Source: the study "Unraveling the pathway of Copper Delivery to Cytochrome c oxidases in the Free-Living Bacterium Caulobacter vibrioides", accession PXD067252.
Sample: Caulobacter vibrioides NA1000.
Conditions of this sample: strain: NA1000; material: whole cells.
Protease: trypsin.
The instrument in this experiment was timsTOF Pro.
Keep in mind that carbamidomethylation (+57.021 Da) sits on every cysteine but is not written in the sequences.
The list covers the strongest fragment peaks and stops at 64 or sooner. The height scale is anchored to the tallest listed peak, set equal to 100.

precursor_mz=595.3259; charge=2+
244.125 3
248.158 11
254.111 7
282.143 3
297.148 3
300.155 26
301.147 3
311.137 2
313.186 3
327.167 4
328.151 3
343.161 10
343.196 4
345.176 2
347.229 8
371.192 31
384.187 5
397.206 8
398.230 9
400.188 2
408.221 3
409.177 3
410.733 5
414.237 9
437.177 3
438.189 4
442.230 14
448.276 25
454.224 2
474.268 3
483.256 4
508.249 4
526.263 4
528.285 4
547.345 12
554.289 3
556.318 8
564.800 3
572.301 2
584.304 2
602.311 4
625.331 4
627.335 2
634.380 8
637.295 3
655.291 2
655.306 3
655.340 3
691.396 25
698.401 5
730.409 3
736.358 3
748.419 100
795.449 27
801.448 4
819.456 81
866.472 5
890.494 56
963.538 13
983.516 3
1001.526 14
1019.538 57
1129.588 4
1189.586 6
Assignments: 248.16 y_2; 282.14 b_3-H2O; 300.16 b_3; 343.20 a_4; 345.18 internal GSVT; 347.23 y_3; 371.19 b_4; 414.24 a_5; 442.23 b_5; 448.28 y_4; 547.35 y_5; 634.38 y_6; 691.40 y_7; 730.41 y_8-H2O; 748.42 y_8; 801.45 y_9-H2O; 819.46 y_9; 890.49 y_10; 1001.53 y_11-H2O; 1019.54 y_11
Assignment: AVEAAGGSVTVTK
How sure: very high, 99%
Modifications: none; Molecular formula: C50H88N14O19; Intensity explained: 70%; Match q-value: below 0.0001; Organism: Caulobacter vibrioides; Measured neutral mass: 1188.637 Da